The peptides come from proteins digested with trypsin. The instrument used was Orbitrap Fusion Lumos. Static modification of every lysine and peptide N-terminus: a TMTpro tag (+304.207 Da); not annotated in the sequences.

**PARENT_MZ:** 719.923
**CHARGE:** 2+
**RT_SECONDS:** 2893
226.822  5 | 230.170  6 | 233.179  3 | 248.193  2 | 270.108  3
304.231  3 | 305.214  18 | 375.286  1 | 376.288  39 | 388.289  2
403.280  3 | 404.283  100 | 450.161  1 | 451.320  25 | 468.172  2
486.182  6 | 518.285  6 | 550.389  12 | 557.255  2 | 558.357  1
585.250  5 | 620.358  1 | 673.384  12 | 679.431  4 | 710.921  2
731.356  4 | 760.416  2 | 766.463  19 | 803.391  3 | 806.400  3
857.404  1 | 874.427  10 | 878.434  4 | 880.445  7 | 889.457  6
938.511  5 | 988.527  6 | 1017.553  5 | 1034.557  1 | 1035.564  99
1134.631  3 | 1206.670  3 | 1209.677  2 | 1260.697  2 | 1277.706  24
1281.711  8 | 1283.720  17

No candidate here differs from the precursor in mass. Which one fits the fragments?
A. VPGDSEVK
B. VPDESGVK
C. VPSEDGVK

Best fit: A
The counts of b and y ions that match are 13 for A, 8 for B and 8 for C.

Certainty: 99%
Assignments: 451.320 (y1), 550.389 (y2), 679.431 (y3), 766.463 (y4), 938.511 (y6), 1035.564 (y7), 518.285 (y7^2), 404.283 (b1), 558.357 (b3), 673.384 (b4), 760.416 (b5), 889.457 (b6), 988.527 (b7), 1017.553 (y7-H2O), 376.288 (a1), 710.921 (prec-H2O^2), 270.108 (internal-PGD), 486.182 (internal-PGDSE), 585.250 (internal-PGDSEV), 305.214 (whole tag)